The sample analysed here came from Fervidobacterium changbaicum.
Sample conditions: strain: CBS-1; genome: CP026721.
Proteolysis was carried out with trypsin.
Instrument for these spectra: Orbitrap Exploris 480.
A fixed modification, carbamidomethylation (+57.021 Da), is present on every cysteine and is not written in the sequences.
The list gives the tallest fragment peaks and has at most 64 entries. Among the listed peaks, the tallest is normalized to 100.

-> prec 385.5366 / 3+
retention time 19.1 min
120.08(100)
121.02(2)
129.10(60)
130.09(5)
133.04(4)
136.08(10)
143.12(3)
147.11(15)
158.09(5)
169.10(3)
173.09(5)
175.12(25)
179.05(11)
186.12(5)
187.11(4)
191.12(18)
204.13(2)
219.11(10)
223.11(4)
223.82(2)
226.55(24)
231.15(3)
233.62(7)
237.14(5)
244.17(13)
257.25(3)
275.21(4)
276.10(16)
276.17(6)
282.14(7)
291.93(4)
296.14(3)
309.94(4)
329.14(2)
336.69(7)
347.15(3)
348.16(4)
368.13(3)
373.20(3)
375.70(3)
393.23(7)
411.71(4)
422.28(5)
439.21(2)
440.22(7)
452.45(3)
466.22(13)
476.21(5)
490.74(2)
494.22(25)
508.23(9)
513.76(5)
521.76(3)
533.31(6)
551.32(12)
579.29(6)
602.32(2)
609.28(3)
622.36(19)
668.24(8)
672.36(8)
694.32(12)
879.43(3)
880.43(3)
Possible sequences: {"KFGKDADAFR": "almost certain"}
Mods: none
Formula: C52H79N15O15
Calculated monoisotopic mass: 1153.5880 Da
Share of listed intensity explained: 32%
Backbone bonds with an ion: 7 of 9
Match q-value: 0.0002
Observed mass: 1153.588 Da
Order not fixed by the main ion series: A6-D7, A8-F9
Fragment annotation: 120.08 (Imm-F), 158.09 (y_1-NH3), 175.12 (y_1), 231.15 (b_4++), 276.17 (b_2), 393.23 (y_3), 411.71 (y_7++), 440.22 (y_8++), 490.74 (b_9++), 513.76 (y_9++), 579.29 (y_5), 694.32 (y_6), 879.43 (y_8), 880.43 (y_8 isotope)